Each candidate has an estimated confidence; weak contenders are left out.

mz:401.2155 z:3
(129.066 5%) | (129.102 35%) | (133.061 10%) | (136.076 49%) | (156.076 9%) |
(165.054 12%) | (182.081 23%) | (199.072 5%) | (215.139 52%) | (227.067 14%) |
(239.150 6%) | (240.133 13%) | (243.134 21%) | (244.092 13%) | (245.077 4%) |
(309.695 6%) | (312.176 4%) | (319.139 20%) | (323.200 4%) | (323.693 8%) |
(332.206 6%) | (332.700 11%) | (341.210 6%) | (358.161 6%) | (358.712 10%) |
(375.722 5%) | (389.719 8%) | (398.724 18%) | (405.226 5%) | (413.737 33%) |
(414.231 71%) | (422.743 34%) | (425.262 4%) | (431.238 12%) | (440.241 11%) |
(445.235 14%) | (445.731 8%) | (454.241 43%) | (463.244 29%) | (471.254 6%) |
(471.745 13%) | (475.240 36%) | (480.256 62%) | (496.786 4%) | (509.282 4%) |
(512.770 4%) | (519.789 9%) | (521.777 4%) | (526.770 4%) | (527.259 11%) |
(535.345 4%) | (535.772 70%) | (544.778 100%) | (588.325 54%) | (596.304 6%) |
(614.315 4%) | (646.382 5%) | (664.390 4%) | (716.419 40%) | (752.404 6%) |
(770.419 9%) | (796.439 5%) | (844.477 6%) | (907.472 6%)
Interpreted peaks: [(182.081, "y1 +Y"), (319.139, "y2 +H"), (475.240, "y3 +R"), (588.325, "y4 +I"), (716.419, "y5 +K"), (358.712, "y5²⁺"), (844.477, "y6 +Q"), (422.743, "y6²⁺"), (480.256, "y7²⁺ +D"), (544.778, "y8²⁺ +E"), (243.134, "b2 +LE"), (358.161, "b3 +D"), (614.315, "b5 +QK"), (414.231, "y6-NH3²⁺"), (471.254, "y7-H2O²⁺"), (471.745, "y7-NH3²⁺"), (535.772, "y8-H2O²⁺"), (596.304, "b5-H2O"), (215.139, "a2"), (227.067, "int(ED-H2O)"), (244.092, "int(DQ)"), (245.077, "int(ED)"), (535.345, "int(KIRH)"), (136.076, "immonium Y")]
Peptide: LEDQKIRHY - secure, 99%
Modified residues: none | Chemical formula: C53H84N16O16 | Theoretical neutral mass: 1200.6251 Da | Precursor mass error: -0.4 ppm | Matched intensity: 64% | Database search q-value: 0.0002 | Observed mass: 1200.625 Da | Residues whose order the peaks leave open: none

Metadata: Sample from Homo sapiens. Conditions of this sample: strain: HEK 293T; extract: chymotrypsin digest. The protein sample was treated with chymotrypsin for digestion. Spectra were recorded on Q Exactive using HCD fragmentation.